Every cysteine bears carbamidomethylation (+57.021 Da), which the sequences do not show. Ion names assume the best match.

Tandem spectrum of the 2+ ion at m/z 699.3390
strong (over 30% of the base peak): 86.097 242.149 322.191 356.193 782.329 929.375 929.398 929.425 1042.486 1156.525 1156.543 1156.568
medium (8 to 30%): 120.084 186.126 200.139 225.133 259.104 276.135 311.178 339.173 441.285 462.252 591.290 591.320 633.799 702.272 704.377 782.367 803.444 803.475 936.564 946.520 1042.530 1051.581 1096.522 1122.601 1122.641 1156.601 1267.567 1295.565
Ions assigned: {"y2 +FR": 322.191, "y6": 782.329, "y7 +F": 929.398, "y8 +I": 1042.486, "y9 +N": 1156.525, "b2 +IQ": 242.149, "b3 +N": 356.193, "y10-NH3": 1267.567, "y10-H2O++": 633.799, "immonium L/I": 86.097}
Call: IQNIFSEEDFR
Reliability: 99%
Modified residues: none
Precursor mass error: +0.8 ppm
Bond coverage: 5 of 10
Precursor neutral mass: 1396.663 Da

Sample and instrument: Species: Homo sapiens. Recorded for this sample: material: induced pluripotent stem cells; strain: 32R1-P32. Peptides were produced with trypsin as the protease. The measurements were made on TripleTOF 5600.